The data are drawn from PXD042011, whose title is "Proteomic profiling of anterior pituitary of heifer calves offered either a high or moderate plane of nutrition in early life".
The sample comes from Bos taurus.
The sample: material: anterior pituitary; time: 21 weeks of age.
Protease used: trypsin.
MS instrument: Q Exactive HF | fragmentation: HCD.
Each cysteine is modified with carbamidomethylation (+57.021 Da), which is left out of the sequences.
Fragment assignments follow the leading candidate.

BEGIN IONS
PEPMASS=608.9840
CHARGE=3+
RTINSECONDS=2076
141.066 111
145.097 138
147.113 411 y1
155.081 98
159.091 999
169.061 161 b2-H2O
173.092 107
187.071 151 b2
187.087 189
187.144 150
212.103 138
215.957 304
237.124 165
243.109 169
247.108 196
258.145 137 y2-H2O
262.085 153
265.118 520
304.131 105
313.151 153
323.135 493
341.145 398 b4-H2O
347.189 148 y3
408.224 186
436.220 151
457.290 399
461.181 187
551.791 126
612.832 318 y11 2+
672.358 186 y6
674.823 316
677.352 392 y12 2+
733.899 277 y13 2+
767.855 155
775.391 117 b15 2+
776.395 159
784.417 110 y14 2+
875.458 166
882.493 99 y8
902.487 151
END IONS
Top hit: EGATLEGERPLPVEAEK
Reliability: 99%
Modifications: none
Bonds covered: 10 of 16
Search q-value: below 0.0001
Source protein: Hepatoma-derived growth factor (HDGF, Q9XSK7)
Location: 181-197
Taxon: Bos taurus
Observed mass: 1823.930 Da